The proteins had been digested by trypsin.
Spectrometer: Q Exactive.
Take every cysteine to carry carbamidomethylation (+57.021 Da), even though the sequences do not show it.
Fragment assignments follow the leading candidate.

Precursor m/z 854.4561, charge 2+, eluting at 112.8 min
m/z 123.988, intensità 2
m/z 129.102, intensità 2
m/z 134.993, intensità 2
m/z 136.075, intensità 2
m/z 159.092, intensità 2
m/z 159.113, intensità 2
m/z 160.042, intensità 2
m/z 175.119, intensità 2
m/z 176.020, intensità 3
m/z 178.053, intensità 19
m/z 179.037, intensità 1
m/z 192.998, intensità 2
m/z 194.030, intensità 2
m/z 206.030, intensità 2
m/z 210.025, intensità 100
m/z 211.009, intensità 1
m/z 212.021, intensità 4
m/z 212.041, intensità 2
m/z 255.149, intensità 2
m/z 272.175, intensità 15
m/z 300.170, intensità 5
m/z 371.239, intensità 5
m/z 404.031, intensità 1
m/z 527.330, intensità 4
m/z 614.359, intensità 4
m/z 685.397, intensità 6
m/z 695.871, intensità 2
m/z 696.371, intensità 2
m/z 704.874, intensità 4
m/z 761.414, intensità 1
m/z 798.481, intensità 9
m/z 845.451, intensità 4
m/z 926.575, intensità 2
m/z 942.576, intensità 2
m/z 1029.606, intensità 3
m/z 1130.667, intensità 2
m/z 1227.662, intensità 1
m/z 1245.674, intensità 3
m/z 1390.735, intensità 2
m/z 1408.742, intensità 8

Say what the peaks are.
175.119 y1 +R, 371.239 y3 +VP, 1408.742 y11, 704.874 y11++, 761.414 y12++ +L, 300.170 b2 +WL, 1390.735 y11-H2O, 695.871 y11-H2O++, 845.451 parent-H2O++, 136.075 Y immonium, 159.092 W immonium, 696.371 y11-H2O++ isotope

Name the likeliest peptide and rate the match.
1) WLQREFYTGRVPR (prob. 99%)

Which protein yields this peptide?
NAD-dependent histone deacetylase sirtuin-1 (Sirt1, Q9VK34), residues 153 to 165; it is shared, with other genes numbering 1.

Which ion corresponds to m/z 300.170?
m/z 300.170: b2, the first 2 residues (WL), charge 1+.